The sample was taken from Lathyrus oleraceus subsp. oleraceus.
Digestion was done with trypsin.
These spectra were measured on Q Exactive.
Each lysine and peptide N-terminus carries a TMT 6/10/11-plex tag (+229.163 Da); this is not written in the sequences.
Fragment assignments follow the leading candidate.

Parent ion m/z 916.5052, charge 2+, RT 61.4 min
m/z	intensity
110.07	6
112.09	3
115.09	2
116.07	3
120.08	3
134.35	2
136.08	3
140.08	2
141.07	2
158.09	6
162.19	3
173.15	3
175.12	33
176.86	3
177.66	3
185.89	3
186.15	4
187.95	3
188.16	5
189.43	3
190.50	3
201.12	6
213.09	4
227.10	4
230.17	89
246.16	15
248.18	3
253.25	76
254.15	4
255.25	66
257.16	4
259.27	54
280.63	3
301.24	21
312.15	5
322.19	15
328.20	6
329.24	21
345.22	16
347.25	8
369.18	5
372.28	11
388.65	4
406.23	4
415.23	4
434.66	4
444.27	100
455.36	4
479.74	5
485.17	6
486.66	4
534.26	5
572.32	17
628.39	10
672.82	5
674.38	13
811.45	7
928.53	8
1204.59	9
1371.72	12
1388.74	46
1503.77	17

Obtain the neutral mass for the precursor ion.
With 1.00728 as the proton mass, (m/z − 1.00728) × 2 = 1830.996 Da.

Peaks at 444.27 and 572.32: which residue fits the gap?
The observed gap, 128.05, agrees with the residue mass of glutamine (Q), 128.06.

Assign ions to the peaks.
imm(R-17) = 112.09 | y1-17 = 158.09 | y1 = 175.12 | tag ion = 230.17 | y2-17 = 257.16 | a1 = 301.24 | y3-17 = 328.20 | b1 = 329.24 | y3 = 345.22 | b2 = 444.27 | b3 = 572.32 | y6 = 674.38 | b6-18 = 811.45 | b7 = 928.53 | y13-17 = 1371.72 | y13 = 1388.74 | y14 = 1503.77

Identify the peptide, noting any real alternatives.
1. VN[+0.9840]QIGSVTESIEAVR, probability 99%